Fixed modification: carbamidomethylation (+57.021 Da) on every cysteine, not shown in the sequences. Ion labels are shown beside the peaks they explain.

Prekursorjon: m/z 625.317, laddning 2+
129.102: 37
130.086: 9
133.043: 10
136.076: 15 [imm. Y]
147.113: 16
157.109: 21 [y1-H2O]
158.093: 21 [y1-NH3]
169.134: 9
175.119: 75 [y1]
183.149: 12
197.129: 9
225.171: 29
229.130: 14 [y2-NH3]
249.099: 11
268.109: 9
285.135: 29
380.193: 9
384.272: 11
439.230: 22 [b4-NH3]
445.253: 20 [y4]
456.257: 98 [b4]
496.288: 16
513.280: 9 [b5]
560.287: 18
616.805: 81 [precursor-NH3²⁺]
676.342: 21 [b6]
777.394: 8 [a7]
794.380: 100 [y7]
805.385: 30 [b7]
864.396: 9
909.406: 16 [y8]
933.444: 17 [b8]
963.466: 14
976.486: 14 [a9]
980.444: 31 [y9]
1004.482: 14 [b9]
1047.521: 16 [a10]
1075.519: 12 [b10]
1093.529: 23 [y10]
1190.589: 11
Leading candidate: RIADGYEQAAR
Reliability: firm, 99%
Mods: none
Calculated monoisotopic mass: 1248.6211 Da
Bond coverage: 10 of 10
Protein match: T-complex protein 1 subunit epsilon (CCT5, P48643)
Precursor neutral mass: 1248.619 Da
Order taken from the database: none

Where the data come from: Sample organism: Homo sapiens. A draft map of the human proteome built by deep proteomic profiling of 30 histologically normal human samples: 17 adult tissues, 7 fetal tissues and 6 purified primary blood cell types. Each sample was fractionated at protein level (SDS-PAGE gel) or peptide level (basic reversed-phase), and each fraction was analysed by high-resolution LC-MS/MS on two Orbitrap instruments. The sample: clinical group: histologically normal; time: fetal; material: liver; extract: basic reversed-phase peptide fractionation; method: basic reversed-phase fractionation, LTQ Orbitrap Elite; fraction: 04. Fragmented by HCD.